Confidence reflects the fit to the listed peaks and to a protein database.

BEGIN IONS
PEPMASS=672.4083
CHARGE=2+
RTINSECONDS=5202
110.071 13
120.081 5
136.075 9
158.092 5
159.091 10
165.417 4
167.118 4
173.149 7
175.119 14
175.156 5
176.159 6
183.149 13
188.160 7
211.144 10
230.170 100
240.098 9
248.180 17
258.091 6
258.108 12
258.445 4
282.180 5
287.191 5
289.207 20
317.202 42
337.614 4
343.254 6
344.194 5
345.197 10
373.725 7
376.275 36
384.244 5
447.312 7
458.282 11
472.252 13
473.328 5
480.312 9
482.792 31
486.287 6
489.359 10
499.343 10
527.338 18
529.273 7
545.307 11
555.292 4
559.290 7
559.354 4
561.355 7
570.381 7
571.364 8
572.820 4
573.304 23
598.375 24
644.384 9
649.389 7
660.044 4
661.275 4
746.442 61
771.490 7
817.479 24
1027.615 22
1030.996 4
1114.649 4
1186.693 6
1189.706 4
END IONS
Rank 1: (tmt)-SPIAPC(cam)IK(tmt) (prob. 99%)
Modifications: a TMT 6/10/11-plex tag on the N-terminus, carbamidomethylation on C6 and a TMT 6/10/11-plex tag on K8 | Formula: C55[13C]8H108N12[15N]2O15S | Calculated monoisotopic mass: 1342.8048 Da | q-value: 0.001 | From protein: Netrin-1 (Ntn1, O09118) | Position in protein: 446-453 | Organism: Mus musculus | Observed mass: 1342.802 Da | Stretches of unproven order: P2-I3
Interpreted peaks:
230.170 cleaved tag
282.180 PIA internal
289.207 a1
317.202 b1
373.725 y4++
376.275 y1
489.359 y2
499.343 a3
527.338 b3
570.381 a4
598.375 b4
649.389 y3
746.442 y4
817.479 y5
1027.615 y7

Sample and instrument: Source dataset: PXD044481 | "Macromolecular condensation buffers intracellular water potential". Sample: Mus musculus. Sample conditions: material: primary lung fibroblasts; tmt channels: control, hypoosmotic, hyperosmotic, low temperature, high temperature (duplicates) mixed in one run. Protease: trypsin. MS instrument: Q Exactive | fragmentation: HCD.